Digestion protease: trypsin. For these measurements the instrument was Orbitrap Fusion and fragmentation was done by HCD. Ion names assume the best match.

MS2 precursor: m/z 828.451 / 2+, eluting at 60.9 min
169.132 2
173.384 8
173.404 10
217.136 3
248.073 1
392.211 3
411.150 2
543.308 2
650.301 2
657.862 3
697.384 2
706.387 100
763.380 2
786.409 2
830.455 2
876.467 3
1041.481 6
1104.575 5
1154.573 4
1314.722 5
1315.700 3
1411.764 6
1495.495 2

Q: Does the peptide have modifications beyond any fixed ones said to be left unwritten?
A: Nope.

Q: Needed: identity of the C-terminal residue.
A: Lysine [K].

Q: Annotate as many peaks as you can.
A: 392.211 y4; 650.301 y6; 763.380 y7; 876.467 y8; 1104.575 y10; 1314.722 y12; 657.862 y12(2+); 1411.764 y13; 706.387 y13(2+); 697.384 y13-H2O(2+); 217.136 a2

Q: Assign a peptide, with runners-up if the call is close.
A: LMPPIEVLLEETGSK
Confidence: 99%
Other candidates: nothing close

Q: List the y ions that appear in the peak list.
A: y4, y6, y7, y8, y10, y12 and y13.

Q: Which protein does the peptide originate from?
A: DNA-directed RNA polymerase subunit omega (rpoZ, A0A0D8FST9), residues 8 to 22.